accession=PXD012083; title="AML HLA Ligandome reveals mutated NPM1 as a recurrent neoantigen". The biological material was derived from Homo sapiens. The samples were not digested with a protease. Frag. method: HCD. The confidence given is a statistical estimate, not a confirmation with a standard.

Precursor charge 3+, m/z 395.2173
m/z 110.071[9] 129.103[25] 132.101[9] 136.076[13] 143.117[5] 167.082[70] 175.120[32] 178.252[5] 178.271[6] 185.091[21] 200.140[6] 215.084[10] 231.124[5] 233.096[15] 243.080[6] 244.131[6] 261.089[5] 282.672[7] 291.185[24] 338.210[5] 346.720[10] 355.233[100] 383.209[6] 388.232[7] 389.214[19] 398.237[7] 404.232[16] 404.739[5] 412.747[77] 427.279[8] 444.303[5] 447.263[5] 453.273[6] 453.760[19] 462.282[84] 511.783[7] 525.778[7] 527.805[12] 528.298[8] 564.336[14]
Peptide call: EMVDKHIRR
Match confidence: secure, 99%
Alternatives: nothing close
Modifications: none
Elemental formula: C49H86N18O14S
Mass error: +0.8 ppm
Intensity explained: 64%
Backbone bonds with an ion: 7 of 8
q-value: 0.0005
Observed mass: 1182.630 Da
What each peak is: {"355.233": "y5++", "462.282": "y7++", "412.747": "y6++", "175.120": "y1", "291.185": "y4++", "389.214": "prec-H2O+++", "404.232": "y6-NH3++", "233.096": "a2", "564.336": "y4-NH3", "527.805": "y8++", "346.720": "y5-NH3++", "110.071": "Imm-H", "427.279": "y3-NH3", "282.672": "y4-NH3++", "244.131": "internal-DK", "243.080": "b2-H2O", "453.273": "y7-H2O++", "444.303": "y3", "261.089": "b2"}